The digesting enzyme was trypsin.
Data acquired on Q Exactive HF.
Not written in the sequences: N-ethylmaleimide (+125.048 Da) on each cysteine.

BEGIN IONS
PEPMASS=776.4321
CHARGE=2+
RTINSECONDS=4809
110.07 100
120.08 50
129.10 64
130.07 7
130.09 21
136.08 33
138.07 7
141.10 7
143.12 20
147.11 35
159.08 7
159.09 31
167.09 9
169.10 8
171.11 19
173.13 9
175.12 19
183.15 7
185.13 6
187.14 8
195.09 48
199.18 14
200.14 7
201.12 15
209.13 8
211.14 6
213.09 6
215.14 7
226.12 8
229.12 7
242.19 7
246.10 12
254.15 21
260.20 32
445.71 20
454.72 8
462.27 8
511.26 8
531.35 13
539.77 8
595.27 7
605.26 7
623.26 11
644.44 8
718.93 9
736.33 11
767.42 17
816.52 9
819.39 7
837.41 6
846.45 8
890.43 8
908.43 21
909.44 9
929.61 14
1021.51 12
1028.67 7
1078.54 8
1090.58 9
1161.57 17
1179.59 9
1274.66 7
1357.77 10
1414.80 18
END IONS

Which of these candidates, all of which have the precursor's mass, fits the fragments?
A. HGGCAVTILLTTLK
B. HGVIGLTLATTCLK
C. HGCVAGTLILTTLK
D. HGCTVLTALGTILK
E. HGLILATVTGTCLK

Option D: HGCTVLTALGTILK. Matches among the b and y ions: 6 for A, 5 for B, 6 for C, 19 for D and 6 for E.

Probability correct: 0.99
Annotation:
  147.11 y1
  260.20 y2
  531.35 y5
  644.44 y6
  816.52 y8
  929.61 y9
  1028.67 y10
  1357.77 y12
  1414.80 y13
  195.09 b2
  623.26 b5
  837.41 b7
  908.43 b8
  454.72 b8 2+
  1021.51 b9
  511.26 b9 2+
  1078.54 b10
  539.77 b10 2+
  1179.59 b11
  129.10 y1-H2O
  130.09 y1-NH3
  242.19 y2-H2O
  605.26 b5-H2O
  819.39 b7-H2O
  890.43 b8-H2O
  445.71 b8-H2O 2+
  1161.57 b11-H2O
  1274.66 b12-H2O
  167.09 a2
  767.42 parent-H2O 2+
  143.12 internal-LG-CO
  159.08 internal-GT
  171.11 internal-LG
  173.13 internal-TV-CO
  185.13 internal-AL
  187.14 internal-LT-CO
  201.12 internal-TV
  215.14 internal-LT
  110.07 immonium H